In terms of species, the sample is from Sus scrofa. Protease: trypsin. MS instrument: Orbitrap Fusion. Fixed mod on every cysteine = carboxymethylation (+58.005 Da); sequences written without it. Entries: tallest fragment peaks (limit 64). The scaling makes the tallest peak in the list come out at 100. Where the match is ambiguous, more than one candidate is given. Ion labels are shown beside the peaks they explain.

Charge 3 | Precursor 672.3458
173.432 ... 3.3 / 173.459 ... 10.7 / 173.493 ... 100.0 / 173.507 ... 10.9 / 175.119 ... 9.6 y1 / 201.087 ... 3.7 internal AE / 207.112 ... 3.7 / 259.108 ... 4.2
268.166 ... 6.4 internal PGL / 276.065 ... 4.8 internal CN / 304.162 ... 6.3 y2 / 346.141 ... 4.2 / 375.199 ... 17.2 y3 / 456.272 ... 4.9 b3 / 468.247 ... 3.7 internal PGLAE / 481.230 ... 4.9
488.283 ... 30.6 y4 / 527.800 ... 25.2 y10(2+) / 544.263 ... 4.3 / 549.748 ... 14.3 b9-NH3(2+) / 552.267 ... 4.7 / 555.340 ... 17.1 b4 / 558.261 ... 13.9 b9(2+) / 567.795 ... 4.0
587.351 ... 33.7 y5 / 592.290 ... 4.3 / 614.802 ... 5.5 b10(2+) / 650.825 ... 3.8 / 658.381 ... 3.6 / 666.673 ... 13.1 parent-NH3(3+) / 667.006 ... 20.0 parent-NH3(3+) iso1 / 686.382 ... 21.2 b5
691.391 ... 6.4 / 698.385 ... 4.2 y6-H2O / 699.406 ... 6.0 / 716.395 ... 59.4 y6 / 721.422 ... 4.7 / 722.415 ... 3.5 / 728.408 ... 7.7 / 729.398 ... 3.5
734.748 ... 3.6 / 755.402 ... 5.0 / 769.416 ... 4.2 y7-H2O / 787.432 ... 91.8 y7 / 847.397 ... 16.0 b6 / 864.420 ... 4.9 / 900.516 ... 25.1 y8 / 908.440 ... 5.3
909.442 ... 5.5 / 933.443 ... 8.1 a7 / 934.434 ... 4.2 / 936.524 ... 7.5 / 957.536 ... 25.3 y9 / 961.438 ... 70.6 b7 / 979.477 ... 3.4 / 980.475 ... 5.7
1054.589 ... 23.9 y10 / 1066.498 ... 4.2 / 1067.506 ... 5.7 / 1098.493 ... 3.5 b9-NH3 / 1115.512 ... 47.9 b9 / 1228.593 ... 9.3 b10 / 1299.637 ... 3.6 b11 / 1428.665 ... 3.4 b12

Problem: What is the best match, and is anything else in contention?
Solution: RWLVMCNPGLAEVIAER
Probability: 0.99

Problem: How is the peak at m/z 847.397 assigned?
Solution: It is b6 at m/z 847.397: the first 6 residues (RWLVMC), charge 1+.